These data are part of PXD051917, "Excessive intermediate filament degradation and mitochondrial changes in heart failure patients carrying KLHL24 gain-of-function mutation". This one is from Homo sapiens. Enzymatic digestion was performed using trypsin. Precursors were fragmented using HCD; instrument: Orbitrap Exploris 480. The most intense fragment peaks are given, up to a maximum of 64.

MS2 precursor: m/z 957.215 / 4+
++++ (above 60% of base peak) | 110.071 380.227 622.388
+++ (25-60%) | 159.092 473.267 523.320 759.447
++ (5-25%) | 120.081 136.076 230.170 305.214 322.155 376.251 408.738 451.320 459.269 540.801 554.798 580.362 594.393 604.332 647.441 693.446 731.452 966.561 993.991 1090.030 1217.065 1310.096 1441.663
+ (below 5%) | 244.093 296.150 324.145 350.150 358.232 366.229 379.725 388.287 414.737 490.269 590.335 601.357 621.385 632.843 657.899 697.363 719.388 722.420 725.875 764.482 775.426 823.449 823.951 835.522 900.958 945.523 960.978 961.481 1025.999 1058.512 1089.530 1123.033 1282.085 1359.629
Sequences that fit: {"(+304.21)-AFVHWYVGEGMEEGEFSEAREDMAALEK(+304.21)": 0.99}
PTMs: a TMTpro tag on the N-terminus and a TMTpro tag on K28
Elemental formula: C158[13C]14H255N37[15N]4O53S2
Monoisotopic mass: 3824.8311 Da
Bond coverage: 21 of 27
Observed mass: 3824.831 Da
Assigned peaks: b4^2 380.227 | immonium H 110.071 | b3 622.388 | immonium W 159.092 | b5^2 473.267 | b4 759.447 | b2 523.320 | b6^2 554.798 | y1 451.320 | y2 580.362 | a4 731.452 | b1 376.251 | y21^2 1310.096 | whole tag 305.214 | b7^2 604.332 | internal WY-28 322.155 | immonium Y 136.076 | a3 594.393 | y3 693.446 | y15^2 993.991 | y19^2 1217.065 | y6 966.561 | immonium F 120.081 | y16^2 1058.512 | y4 764.482 | internal WY 350.150 | y22^2 1359.629 | b10^2 725.875 | y10^2 719.388 | b8^2 632.843 | internal HW 324.145 | y17^2 1123.033 | y13^2 900.958 | internal HW-28 296.150 | internal GEG 244.093 | b9^2 697.363 | b5 945.523 | y5 835.522